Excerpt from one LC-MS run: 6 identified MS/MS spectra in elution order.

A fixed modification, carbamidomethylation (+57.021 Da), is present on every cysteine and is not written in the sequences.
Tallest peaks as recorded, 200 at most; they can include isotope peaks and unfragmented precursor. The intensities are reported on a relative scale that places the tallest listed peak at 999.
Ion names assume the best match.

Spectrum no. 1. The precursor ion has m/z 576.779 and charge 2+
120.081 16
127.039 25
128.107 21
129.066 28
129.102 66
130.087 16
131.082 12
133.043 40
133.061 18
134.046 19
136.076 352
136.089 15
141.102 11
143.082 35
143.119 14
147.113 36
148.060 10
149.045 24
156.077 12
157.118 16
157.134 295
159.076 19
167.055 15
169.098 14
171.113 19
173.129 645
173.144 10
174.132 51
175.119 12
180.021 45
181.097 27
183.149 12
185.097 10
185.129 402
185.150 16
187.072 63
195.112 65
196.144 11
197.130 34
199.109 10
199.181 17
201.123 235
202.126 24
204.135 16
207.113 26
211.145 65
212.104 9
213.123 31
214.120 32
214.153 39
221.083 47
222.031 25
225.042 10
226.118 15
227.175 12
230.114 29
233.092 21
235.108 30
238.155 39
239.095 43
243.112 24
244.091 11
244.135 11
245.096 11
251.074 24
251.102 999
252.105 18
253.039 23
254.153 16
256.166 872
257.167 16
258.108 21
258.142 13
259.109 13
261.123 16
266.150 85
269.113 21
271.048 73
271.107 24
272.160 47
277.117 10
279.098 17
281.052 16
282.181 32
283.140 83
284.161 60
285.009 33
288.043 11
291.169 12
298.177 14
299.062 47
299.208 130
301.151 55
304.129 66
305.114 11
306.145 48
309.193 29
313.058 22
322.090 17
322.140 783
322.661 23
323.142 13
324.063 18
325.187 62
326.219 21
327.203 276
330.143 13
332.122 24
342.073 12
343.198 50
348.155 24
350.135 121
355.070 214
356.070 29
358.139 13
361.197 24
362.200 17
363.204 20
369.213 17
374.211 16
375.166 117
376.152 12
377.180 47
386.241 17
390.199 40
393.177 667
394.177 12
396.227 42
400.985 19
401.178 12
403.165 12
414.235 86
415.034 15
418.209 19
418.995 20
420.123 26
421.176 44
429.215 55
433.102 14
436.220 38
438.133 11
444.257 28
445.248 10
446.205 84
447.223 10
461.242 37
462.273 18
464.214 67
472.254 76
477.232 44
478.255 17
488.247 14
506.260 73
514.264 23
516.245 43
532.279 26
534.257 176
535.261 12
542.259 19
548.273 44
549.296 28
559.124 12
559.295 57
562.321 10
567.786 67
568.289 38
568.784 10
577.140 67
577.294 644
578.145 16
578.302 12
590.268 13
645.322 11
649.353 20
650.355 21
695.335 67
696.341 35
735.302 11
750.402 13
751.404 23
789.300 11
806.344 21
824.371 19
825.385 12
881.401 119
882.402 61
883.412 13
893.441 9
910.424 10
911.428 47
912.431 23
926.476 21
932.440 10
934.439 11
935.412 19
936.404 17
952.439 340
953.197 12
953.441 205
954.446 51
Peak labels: y1 +K 147.11, y3 +NE 390.20, y4 +S 477.23, y5 +A 548.27, y6 +F 695.34, y7 +E 824.37, y8 +G 881.40, y9 +A 952.44, b2 +TV 201.12, b3 +A 272.16, y1-18 129.10, y1-17 130.09, y2-18 258.14, y9-17 935.41, b3-18 254.15, a2 173.13, imm(F) 120.08, a2 13C 174.13, b2 13C 202.13, y6 13C 696.34, y8 13C 882.40, y8 13C2 883.41, y9 13C 953.44, y9 13C2 954.45
Proposed peptide: TVAGEFASNEK (prob. 99%)
Mods: none
Chemical formula: C49H77N13O19
Calculated mass: 1151.5459 Da
Share of listed intensity explained: 18%
Backbone bonds with an ion: 8 of 10
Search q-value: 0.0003
Organism: Aspergillus oryzae

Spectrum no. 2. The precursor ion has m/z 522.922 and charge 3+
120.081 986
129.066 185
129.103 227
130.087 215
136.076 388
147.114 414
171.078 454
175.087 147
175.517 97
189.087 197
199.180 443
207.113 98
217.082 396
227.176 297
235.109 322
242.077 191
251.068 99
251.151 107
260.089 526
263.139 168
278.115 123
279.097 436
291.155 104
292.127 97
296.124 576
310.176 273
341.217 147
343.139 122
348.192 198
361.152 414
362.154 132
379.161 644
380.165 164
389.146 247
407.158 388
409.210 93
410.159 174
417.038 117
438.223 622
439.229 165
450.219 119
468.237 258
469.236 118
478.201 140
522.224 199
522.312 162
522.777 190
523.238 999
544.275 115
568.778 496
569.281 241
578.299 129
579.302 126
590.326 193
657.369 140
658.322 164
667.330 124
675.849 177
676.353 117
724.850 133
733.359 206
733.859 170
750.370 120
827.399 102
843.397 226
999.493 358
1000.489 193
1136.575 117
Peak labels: y1 +K 147.11, y2 +Y 310.18, y4 +SF 544.28, y5 +N 658.32, y7 +GQ 843.40, y9 +GV 999.49, y10^2 +H 568.78, y12^2 +TI 675.85, y13^2 +D 733.36, b2 +TD 217.08, y1-18 129.10, y1-17 130.09, y12-17^2 667.33, y13-17^2 724.85, a2 189.09, imm(F) 120.08, imm(Y) 136.08, y10^2 13C 569.28, y12^2 13C 676.35, y13^2 13C 733.86, y9 13C 1000.49
Proposed peptide: TDTIHGVGQNSFYK (prob. 99%)
Mods: none
Chemical formula: C69H103N19O23
Calculated mass: 1565.7474 Da
Share of listed intensity explained: 34%
Backbone bonds with an ion: 9 of 13
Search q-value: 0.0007
Organism: Aspergillus oryzae

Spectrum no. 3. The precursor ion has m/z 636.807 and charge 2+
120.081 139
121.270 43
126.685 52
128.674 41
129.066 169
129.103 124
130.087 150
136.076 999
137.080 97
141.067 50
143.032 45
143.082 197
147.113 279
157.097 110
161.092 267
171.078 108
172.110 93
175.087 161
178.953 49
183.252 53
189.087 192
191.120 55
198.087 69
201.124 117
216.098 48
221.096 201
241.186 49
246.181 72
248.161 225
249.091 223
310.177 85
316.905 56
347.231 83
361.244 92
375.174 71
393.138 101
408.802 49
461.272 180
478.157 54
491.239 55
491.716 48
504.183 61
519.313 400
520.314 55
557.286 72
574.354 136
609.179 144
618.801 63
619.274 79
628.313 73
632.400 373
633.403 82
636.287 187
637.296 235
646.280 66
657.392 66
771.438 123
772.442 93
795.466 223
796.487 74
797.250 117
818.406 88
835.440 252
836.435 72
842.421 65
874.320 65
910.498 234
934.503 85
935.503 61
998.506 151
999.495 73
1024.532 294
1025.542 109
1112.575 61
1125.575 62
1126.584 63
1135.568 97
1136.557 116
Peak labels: y1 +K 147.11, y2 +T 248.16, y3 +L 361.24, y5 +SA 519.31, y6 +I 632.40, y7 +Y 795.47, y8 +D 910.50, y9 +N 1024.53, y10 +T 1125.58, b2 +M(ox)T 249.09, b4 +ND 478.16, y1-18 129.10, y1-17 130.09, a2 221.10, int TN-18 198.09, int IS 201.12, int TN 216.10, int NDY 393.14, imm(Y) 136.08, imm(Y) 13C 137.08, y5 13C 520.31, y6 13C 633.40, y9 13C 1025.54, y10 13C 1126.58
Proposed peptide: M(ox)TNDYISALTK (prob. 99%)
Mods: oxidation on M1
Chemical formula: C54H89N13O20S
Calculated mass: 1271.6068 Da
Share of listed intensity explained: 47%
Backbone bonds with an ion: 9 of 10
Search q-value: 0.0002
Organism: Aspergillus oryzae

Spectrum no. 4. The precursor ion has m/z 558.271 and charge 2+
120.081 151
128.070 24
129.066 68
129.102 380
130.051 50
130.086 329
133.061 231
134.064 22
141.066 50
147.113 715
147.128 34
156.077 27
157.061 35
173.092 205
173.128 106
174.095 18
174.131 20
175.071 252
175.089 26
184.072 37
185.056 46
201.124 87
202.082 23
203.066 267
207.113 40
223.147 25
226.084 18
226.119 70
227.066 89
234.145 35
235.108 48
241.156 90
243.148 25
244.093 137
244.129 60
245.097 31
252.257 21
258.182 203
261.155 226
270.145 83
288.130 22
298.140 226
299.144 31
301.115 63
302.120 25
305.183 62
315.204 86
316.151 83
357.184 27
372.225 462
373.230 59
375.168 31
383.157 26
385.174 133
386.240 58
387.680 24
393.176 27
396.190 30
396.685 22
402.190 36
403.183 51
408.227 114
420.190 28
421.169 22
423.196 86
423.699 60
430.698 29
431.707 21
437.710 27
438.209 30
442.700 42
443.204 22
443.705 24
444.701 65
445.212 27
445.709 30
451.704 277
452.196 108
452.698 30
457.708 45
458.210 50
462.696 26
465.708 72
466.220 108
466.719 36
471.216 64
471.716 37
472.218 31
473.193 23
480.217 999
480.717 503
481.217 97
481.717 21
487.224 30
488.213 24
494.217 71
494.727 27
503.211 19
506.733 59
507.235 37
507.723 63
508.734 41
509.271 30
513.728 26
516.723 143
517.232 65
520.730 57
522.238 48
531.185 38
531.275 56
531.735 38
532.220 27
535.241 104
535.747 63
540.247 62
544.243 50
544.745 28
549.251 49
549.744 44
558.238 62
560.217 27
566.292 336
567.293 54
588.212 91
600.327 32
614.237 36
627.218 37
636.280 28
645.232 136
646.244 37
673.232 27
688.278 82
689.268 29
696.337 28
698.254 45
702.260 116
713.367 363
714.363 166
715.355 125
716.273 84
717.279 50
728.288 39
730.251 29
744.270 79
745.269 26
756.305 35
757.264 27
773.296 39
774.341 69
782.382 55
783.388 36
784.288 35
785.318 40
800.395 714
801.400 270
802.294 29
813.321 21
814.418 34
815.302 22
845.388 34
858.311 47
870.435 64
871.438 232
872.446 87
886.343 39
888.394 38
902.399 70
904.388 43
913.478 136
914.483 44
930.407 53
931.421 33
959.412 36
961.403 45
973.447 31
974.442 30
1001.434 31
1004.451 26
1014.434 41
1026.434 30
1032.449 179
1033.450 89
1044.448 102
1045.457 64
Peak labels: y1 +K 147.11, y2 +N 261.16, y3 +F 408.23, y4 +T 509.27, y5 +G 566.29, y6 +F 713.37, y6^2 357.18, y7 +S 800.40, y8 +L 913.48, b2 +DS 203.07, b3 +L 316.15, b4 +S 403.18, y1-18 129.10, y1-17 130.09, y2-18 243.15, y2-17 244.13, y6-17 696.34, y7-18 782.38, b2-18 185.06, b3-18 298.14, b4-18 385.17, a2 175.07, int SFGT 393.18, int GTFN 420.19, imm(F) 120.08, b3-18 13C 299.14, y5 13C 567.29, y6 13C 714.36, y7-18 13C 783.39, y7 13C 801.40, y8 13C 914.48
Proposed peptide: DSLSFGTFNK (prob. 99%)
Mods: none
Chemical formula: C50H74N12O17
Calculated mass: 1114.5295 Da
Share of listed intensity explained: 35%
Backbone bonds with an ion: 8 of 9
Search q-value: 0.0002
Organism: Aspergillus oryzae

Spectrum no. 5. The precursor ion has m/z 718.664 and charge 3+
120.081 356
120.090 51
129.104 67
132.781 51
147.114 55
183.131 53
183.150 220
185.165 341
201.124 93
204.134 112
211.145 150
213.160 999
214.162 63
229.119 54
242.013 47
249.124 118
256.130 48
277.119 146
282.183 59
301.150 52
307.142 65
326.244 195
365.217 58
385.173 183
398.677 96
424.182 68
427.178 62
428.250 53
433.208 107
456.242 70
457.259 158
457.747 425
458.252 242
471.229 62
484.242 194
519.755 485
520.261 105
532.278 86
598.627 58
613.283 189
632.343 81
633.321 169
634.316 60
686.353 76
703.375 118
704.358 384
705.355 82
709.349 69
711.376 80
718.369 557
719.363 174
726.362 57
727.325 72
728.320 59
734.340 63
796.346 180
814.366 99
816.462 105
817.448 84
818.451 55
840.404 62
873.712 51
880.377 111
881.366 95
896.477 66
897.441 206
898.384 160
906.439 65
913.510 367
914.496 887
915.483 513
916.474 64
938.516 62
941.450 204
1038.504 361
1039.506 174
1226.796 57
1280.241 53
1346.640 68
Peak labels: y1 +K 147.11, y2 +G 204.13, y9 941.45, y9^2 471.23, y10 +P 1038.50, y10^2 519.76, b2 +FE 277.12, b7 898.38, y1-18 129.10, y14-17^2 734.34, a2 249.12, imm(F) 120.08, y10^2 13C 520.26, y10 13C 1039.51
Proposed peptide: FEFVM(ox)NNFAPPDMVGHTGK (prob. 90%)
Mods: oxidation on M5
Chemical formula: C97H140N24O28S2
Calculated mass: 2152.9710 Da
Share of listed intensity explained: 20%
Backbone bonds with an ion: 6 of 18
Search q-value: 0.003
Organism: Aspergillus oryzae

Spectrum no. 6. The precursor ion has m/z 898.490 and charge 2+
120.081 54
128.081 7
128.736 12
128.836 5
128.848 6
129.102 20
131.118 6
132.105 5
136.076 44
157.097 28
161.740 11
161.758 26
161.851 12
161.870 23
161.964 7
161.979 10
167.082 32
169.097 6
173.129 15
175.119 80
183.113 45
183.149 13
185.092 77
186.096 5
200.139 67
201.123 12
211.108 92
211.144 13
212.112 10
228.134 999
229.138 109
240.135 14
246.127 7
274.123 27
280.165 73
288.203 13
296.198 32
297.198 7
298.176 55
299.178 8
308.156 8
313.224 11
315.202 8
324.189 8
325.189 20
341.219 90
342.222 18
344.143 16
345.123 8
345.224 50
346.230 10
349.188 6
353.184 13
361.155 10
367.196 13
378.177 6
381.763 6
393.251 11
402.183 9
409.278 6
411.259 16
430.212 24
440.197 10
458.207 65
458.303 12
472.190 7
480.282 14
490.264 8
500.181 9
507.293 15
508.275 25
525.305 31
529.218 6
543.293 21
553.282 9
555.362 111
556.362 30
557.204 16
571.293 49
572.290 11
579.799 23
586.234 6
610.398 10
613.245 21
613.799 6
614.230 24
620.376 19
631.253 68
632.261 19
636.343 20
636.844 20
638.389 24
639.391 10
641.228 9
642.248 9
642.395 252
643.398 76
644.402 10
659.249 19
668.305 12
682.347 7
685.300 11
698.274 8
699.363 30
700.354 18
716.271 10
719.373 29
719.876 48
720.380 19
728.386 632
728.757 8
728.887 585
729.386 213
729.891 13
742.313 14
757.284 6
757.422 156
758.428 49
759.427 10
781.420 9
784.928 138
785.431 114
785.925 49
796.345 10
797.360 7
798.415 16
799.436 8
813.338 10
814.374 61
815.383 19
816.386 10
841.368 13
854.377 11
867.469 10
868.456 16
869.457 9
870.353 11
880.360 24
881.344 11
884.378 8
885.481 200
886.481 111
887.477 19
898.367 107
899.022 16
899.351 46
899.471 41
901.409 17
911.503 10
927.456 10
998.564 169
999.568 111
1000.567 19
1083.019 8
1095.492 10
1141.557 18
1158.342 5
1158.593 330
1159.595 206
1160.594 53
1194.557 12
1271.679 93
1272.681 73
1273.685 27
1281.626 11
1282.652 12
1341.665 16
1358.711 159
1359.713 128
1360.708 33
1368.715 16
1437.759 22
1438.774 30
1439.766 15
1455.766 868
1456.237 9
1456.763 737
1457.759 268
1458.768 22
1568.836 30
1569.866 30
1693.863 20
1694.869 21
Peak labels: y1 +R 175.12, y2 +I 288.20, y3 +G 345.22, y5 +PL 555.36, y6 +S 642.40, y7 +D 757.42, y8 +Q 885.48, y9 +L 998.56, y10 +C 1158.59, y10^2 579.80, y11 +L 1271.68, y11^2 636.34, y12 +S 1358.71, y13 +P 1455.77, y13^2 728.39, y14 +I 1568.84, y14^2 784.93, b2 +LN 228.13, b3 +I 341.22, b5 +PS 525.31, b6 +L 638.39, b7 +C 798.42, b8 +L 911.50, y8-18 867.47, y8-17 868.46, y10-17^2 571.29, y13-18 1437.76, y13-18^2 719.37, y13-17^2 719.88, b2-17 211.11, b3-17 324.19, b5-18 507.29, b5-17 508.28, b6-18 620.38, a2 200.14, a3 313.22, int PS-28 157.10, int PS-18 167.08, int SL-28 173.13, int SL-18 183.11, int IP-28 183.15, int PS 185.09, int SL 201.12, int IP 211.14, int LC-28 246.13, int LC 274.12, int IPS-18 280.17, int IPS 298.18, int NIP 325.19, int SLC 361.16, int CLQ 402.18, int IPSL 411.26, int PSLC 458.21, int PS 13C 186.10, b2-17 13C 212.11, b2 13C 229.14, int IPS 13C 299.18, b3 13C 342.22, y3 13C 346.23, y5 13C 556.36, y11^2 13C 636.84, b6 13C 639.39, y6 13C 643.40, y6 13C2 644.40, y13-17^2 13C 720.38, y13^2 13C 728.89, y13^2 13C2 729.39, y13^2 13C3 729.89, y7 13C 758.43, y7 13C2 759.43, y14^2 13C 785.43, y8-17 13C 869.46, y8 13C 886.48, y8 13C2 887.48, y9 13C 999.57, y9 13C2 1000.57, y10 13C 1159.60, y10 13C2 1160.59, y11 13C 1272.68, y11 13C2 1273.69, y12 13C 1359.71, y12 13C2 1360.71, y13-18 13C 1438.77, y13-18 13C2 1439.77, y13 13C 1456.76, y13 13C2 1457.76, y13 13C3 1458.77
Proposed peptide: LNIPSLCLQDSPLGIR (prob. 99%)
Mods: only the fixed ones
Chemical formula: C78H134N22O24S
Calculated mass: 1794.9662 Da
Share of listed intensity explained: 85%
Backbone bonds with an ion: 13 of 15
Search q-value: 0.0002
Organism: Aspergillus oryzae

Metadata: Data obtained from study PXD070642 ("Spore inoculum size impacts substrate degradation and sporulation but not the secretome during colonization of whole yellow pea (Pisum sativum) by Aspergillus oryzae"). Species listed for the study: Lathyrus oleraceus and Aspergillus oryzae RIB40. Recorded for this sample: material: aqueous extract of colonized pea; time: 7 days; medium: whole yellow pea (solid-state fermentation). Cleavage enzyme: trypsin. Tandem mass spectra were obtained on Orbitrap Exploris 480.